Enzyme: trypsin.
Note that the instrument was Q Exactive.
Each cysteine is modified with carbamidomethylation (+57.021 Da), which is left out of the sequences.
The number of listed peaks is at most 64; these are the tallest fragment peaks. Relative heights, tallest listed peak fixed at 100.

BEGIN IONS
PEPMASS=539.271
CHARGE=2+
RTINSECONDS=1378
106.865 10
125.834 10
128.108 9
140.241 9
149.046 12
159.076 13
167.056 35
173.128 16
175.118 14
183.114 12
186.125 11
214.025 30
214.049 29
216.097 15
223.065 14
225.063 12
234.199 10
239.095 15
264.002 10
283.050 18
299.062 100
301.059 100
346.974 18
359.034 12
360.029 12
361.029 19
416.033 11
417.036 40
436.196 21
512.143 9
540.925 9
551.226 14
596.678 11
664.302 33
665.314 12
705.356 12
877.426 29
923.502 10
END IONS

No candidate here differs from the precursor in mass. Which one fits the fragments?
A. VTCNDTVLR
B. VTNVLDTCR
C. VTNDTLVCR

Choice B, VTNVLDTCR. The matched b and y ions number 2 for A, 5 for B and 2 for C.

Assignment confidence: very strong, 99%
Fragment assignments: 175.118: y1+ +R, 436.196: y3+ +TC, 551.226: y4+ +D, 664.302: y5+ +L, 877.426: y7+ +NV, 183.114: b2-H2O+, 173.128: a2+